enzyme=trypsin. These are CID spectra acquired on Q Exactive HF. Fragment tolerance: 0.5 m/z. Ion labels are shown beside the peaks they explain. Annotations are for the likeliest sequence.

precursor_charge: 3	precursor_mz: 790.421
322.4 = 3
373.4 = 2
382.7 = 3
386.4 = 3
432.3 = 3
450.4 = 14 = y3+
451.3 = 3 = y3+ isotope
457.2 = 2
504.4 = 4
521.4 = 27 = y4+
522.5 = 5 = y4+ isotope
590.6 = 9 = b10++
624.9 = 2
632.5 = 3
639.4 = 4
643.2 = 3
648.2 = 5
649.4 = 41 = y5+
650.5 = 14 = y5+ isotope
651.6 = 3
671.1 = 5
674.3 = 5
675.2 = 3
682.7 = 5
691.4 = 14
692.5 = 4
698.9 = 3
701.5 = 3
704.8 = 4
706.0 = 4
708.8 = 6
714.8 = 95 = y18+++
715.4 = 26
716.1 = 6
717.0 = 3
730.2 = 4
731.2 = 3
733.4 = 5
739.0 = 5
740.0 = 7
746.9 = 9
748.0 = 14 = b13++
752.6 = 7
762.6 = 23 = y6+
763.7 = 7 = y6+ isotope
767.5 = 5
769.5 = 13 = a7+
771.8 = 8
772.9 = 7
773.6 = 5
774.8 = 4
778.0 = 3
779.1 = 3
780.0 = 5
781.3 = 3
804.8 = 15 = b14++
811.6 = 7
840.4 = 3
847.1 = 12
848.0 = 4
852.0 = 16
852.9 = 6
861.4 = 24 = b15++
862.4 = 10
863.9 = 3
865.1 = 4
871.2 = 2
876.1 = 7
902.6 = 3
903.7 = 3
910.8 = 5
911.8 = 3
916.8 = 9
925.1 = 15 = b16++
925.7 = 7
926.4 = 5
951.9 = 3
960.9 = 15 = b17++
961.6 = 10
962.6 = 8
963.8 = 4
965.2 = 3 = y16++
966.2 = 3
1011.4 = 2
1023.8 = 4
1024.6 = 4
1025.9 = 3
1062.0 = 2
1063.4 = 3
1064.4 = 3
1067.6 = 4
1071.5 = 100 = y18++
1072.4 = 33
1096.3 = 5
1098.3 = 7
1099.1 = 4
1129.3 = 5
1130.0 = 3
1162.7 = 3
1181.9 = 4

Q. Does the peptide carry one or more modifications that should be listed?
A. Yes, report oxidation on M19.

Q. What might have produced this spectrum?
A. IDPDNLEILRDLSLLQAQM(ox)R (confidence 99%)